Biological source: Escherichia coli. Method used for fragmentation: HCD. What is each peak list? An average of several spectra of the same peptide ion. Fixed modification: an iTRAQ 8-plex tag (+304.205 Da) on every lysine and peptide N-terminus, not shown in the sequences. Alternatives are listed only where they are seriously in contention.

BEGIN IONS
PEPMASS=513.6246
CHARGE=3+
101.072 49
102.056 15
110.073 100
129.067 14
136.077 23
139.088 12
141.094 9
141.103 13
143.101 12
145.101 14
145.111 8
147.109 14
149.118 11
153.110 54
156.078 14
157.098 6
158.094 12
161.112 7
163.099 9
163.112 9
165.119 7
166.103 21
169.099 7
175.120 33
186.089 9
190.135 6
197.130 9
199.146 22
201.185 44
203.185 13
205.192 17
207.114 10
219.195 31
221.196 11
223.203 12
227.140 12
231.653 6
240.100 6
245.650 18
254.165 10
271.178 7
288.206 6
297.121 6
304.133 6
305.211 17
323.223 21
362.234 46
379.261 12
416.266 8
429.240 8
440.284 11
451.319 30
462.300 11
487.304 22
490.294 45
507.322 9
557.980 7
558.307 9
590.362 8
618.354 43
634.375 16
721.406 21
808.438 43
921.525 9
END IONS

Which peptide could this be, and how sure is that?
GQQLSSFAQLR [0.99]

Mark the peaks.
y1+	175.120
y2+	288.206
y3+	416.266
y4+	487.304
y5+	634.375
y6+	721.406
y7+	808.438
y8+	921.525
b1+	362.234
b2+	490.294
b3+	618.354
y1-NH3+	158.094
y2-NH3+	271.178
a2+	462.300
a3+	590.362
imm. Q	101.072
whole tag	305.211

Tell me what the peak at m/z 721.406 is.
Ion y6+ is the peak at m/z 721.406: the last 6 residues (SFAQLR), charge 1+.

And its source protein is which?
Formate dehydrogenase-O major subunit (fdoG, P32176), residues 718 to 728.

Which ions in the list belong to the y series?
y1, y2, y3, y4, y5, y6, y7 and y8.